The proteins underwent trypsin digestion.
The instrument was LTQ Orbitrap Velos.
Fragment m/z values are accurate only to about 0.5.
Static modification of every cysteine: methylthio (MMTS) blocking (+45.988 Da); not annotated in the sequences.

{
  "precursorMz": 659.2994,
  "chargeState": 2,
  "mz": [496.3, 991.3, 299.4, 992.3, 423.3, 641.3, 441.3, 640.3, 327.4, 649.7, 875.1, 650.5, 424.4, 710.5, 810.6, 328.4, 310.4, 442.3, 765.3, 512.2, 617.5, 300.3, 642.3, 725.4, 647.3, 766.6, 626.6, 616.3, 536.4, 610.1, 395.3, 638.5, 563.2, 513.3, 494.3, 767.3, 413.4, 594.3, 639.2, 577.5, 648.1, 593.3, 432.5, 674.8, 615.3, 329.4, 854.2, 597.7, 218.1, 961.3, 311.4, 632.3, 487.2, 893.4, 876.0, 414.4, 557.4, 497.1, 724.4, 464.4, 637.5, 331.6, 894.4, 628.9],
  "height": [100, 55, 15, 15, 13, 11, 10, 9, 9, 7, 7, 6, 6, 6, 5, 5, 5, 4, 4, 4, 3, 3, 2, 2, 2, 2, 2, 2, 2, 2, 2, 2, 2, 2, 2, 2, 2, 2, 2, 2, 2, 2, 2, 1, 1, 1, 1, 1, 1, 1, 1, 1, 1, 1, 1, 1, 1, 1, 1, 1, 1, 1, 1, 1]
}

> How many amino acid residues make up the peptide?
11 amino acid residues.

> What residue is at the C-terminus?
Lysine [K].

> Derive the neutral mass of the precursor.
The neutral mass is 1316.584 Da, from (m/z − 1.00728) × 2.

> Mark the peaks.
299.4 a2 | 327.4 b2 | 496.3 y9++ | 640.3 b5 | 765.3 y7 | 991.3 y9 | 992.3 y9 isotope

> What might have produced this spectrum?
YYPESDVSTEK
Reliability: very strong, 98%